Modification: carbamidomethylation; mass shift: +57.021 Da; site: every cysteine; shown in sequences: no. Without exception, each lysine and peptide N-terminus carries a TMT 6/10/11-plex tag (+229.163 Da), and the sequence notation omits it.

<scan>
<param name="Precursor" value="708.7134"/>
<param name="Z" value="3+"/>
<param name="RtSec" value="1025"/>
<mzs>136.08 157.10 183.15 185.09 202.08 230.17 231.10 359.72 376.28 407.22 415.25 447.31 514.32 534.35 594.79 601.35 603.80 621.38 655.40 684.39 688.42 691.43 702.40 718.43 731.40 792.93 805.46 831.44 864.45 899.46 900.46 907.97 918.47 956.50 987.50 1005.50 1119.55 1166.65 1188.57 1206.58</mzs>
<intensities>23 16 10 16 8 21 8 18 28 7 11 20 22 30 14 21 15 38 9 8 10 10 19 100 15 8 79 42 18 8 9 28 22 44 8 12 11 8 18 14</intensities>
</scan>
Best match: GQVSTESSNSISPSSAK
Estimated probability: 0.99
Modifications: only the fixed ones
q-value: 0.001
Protein's organism: Chaetomium thermophilum
Identified fragments: internal SP-CO (157.10); internal SP (185.09); internal SN (202.08); whole tag (230.17); internal TE (231.10); y5++ (359.72); y1 (376.28); b2 (415.25); y2 (447.31); b3 (514.32); y3 (534.35); b4 (601.35); y4 (621.38); b5-H2O (684.39); b5 (702.40); y5 (718.43); y6 (805.46); b6 (831.44); b7-H2O (900.46); b7 (918.47); b8-H2O (987.50); b8 (1005.50); b9 (1119.55); b10-H2O (1188.57); b10 (1206.58)

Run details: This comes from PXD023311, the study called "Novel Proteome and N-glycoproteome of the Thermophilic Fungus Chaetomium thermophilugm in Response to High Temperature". organism=Thermochaetoides thermophila. The sample: strain: CGMCC 3.17990; material: mycelium; medium: CCM medium; time: 3 days growth; temperature: 30, 50 and 55 °C mixed in one TMT set; fraction: 2. Proteolysis: trypsin. Spectra were acquired by HCD fragmentation; the instrument was Q Exactive Plus.